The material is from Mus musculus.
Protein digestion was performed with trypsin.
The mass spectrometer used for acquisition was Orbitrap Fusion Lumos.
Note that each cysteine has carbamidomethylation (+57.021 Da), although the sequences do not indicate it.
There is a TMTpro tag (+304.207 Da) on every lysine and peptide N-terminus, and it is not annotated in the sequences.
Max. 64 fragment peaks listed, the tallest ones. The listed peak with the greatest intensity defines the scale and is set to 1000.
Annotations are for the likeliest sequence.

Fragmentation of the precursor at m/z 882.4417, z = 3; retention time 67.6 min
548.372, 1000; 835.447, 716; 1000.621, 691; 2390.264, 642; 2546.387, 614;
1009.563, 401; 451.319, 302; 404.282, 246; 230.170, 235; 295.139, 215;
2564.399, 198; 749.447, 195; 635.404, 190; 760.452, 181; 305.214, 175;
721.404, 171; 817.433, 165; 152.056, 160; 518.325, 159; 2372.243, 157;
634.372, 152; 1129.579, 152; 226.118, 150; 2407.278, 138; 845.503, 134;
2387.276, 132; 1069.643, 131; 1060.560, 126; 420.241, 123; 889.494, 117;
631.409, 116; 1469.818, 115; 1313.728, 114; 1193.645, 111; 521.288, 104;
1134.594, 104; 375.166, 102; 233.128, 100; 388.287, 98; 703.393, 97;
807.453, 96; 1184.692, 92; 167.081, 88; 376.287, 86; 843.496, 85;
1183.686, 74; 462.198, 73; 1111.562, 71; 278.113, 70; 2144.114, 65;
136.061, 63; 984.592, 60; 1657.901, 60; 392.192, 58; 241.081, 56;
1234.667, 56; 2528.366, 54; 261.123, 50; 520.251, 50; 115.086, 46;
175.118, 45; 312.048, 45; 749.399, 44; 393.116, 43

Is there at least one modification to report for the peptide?
Yes, the following: phosphorylation on S8.

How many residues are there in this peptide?
A total of 18 residues.

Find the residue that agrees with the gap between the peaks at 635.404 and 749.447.
Here the gap is 114.043, a match for asparagine (N) with its residue mass of 114.043.

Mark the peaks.
  451.319 y1 +K
  548.372 y2 +P
  635.404 y3 +S
  749.447 y4 +N
  1009.563 y6 +PY
  1193.645 y8 +PS
  420.241 b1 +D
  521.288 b2 +T
  634.372 b3 +L
  721.404 b4 +S
  835.447 b5 +N
  1060.560 b7 +PQ
  703.393 b4-H2O
  817.433 b5-H2O
  1129.579 b8-H3PO4
  807.453 a5
  375.166 PYN internal
  393.116 PQS[Phospho] internal
  462.198 SPYN internal
  305.214 tag ion

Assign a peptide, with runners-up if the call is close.
DTLSNPQS[Phospho]PQPSPYNSPK
Assignment confidence: fairly confident, 95%
Runners-up: -

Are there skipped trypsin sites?
None present.

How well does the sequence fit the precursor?
Using the theoretical m/z of 882.4416, one obtains an error of +0.1 ppm.

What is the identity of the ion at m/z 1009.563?
The annotation at m/z 1009.563 is y6, which stands for the last 6 residues (PYNSPK), charge 1+.

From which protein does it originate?
E3 ubiquitin-protein ligase NEDD4-like (Nedd4l, Q8CFI0), residues 501 to 518.